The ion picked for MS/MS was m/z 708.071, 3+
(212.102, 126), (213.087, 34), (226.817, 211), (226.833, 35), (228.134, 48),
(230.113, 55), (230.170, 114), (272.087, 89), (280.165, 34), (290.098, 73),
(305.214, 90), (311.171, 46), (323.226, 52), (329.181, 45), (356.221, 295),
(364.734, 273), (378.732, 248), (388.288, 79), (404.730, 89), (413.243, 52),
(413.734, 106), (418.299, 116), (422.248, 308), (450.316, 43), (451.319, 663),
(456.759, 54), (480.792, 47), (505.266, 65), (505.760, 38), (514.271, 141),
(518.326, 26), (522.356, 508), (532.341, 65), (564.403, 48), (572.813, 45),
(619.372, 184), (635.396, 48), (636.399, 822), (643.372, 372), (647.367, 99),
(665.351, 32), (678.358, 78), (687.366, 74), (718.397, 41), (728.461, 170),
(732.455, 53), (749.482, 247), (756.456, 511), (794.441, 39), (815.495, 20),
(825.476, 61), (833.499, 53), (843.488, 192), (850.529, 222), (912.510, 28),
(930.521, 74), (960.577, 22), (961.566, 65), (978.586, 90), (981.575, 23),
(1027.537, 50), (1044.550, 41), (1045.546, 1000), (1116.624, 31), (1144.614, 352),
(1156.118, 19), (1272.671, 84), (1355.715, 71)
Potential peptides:
1) (+304.21)-ID(-18.01)QLSSDVQTLNAK(+304.21) 0.90
Modified residues: a TMTpro tag on the N-terminus, dehydration on D2 and a TMTpro tag on K14
Elemental formula: C80[13C]14H158N20[15N]4O30
Calculated mass: 2121.1927 Da
Bonds covered: 12 of 13
What each peak is: 212.102: internal QT-18; 228.134: internal VQ; 230.113: internal QT; 272.087: internal SSD-18; 290.098: internal SSD; 305.214: intact tag; 311.171: internal QLS-18; 329.181: internal QLS; 418.299: b1; 451.319: y1; 480.792: y6-18^2; 522.356: y2; 619.372: y3-17; 636.399: y3; 643.372: b3; 728.461: a4; 732.455: y4-17; 749.482: y4; 756.456: b4; 815.495: a5; 825.476: b5-18; 833.499: y5-17; 843.488: b5; 850.529: y5; 912.510: b6-18; 930.521: b6; 960.577: y6-18; 961.566: y6-17; 978.586: y6; 1027.537: b7-18; 1045.546: b7; 1116.624: a8; 1144.614: b8; 1272.671: b9; 1355.715: b10-18

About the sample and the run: The protease used was trypsin. Instrument | Orbitrap Fusion Lumos.